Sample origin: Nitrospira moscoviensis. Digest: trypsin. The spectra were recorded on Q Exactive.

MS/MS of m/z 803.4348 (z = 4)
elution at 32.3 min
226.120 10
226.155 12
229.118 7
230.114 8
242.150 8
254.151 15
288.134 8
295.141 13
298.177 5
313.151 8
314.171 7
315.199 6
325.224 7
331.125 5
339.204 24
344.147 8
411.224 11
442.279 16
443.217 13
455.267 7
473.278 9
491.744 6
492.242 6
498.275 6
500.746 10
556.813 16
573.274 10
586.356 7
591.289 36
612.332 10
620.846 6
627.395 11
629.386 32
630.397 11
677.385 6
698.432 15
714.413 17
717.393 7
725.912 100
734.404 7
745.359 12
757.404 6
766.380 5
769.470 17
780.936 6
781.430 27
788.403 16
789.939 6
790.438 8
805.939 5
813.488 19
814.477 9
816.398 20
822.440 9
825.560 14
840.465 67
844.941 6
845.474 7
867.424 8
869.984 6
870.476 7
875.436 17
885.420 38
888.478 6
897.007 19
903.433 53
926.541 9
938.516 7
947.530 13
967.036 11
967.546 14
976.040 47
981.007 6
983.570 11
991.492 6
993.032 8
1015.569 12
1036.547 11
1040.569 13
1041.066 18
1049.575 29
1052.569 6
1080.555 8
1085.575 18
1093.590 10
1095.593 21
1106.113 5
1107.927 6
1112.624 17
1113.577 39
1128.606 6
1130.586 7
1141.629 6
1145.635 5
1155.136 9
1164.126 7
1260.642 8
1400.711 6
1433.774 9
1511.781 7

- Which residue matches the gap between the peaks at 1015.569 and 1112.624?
  Gap: 97.055 | Match: proline (P) | Residue mass: 97.053

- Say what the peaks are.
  {"226.12": "internal QP", "229.12": "internal DI", "230.11": "internal TQ", "242.15": "internal LQ", "298.18": "internal SPL", "313.15": "internal PGAS", "315.20": "y5++", "339.20": "internal QPL", "443.22": "b9-H2O++", "491.74": "b10-H2O++", "492.24": "b10-H2O++ M+1", "500.75": "b10++", "556.81": "y10++", "573.27": "b5-H2O", "591.29": "b5", "612.33": "y11-NH3++", "620.85": "y11++", "629.39": "y5", "677.39": "y12++", "717.39": "y13-NH3++", "725.91": "y13++", "745.36": "b7", "780.94": "y14-H2O++", "781.43": "y14-NH3++", "788.40": "a8", "789.94": "y14++", "790.44": "y14++ M+1", "816.40": "b8", "840.47": "y15++", "875.44": "a9", "885.42": "b9-H2O", "897.01": "y16++", "903.43": "b9", "947.53": "y17++", "967.04": "y18-H2O++", "967.55": "y18-H2O++ M+1", "976.04": "y18++", "1015.57": "y9", "1040.57": "y19-H2O++", "1041.07": "y19-NH3++", "1049.58": "y19++", "1085.58": "a11", "1095.59": "y10-NH3", "1106.11": "y20++", "1112.62": "y10", "1113.58": "b11", "1145.64": "y21-H2O++", "1260.64": "b12"}

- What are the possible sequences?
  ARDFTPGASPLFGTLTQPLQPATVDIQGRR, confident